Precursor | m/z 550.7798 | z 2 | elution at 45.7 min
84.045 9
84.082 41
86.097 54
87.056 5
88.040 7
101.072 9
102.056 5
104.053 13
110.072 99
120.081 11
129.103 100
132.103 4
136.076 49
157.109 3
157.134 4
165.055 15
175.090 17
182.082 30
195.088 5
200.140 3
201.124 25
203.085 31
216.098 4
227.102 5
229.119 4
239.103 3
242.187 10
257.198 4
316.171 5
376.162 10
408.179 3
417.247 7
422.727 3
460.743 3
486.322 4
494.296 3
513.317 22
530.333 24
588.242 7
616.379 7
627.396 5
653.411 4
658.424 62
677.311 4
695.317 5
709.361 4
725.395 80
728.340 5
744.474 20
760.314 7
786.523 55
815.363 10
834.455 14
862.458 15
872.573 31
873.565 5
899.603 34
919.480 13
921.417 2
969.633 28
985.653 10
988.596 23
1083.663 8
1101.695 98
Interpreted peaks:
  110.072 imm. H
  725.395 b7
  86.097 imm. L/I
  136.076 imm. Y
  182.082 y1
  513.317 b5
  862.458 b8
  834.455 a8
  919.480 b9
  376.162 y3
  588.242 y5
  88.040 imm. D
  422.727 b8-H2O^2
  239.103 y2
Best match: RGISVPDHGY
Certainty: 90%
PTMs: none
Theoretical neutral mass: 1099.5411 Da
Error: +3.6 ppm
Intensity explained: 34%
Cleavages seen: 4 of 9
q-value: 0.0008
Source protein: Frizzled-1 (FZD1, Q9UP38)
Protein positions: 106-115
Protein's organism: Homo sapiens
Precursor neutral mass: 1099.545 Da
Order not shown by the fragments: R1-V5, P6-D7

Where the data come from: Sample species: Homo sapiens. Conditions of this sample: extract: MHC class I immunoprecipitated peptides. Digestion protocol: none (no protease). Mass spectrometer: orbitrap.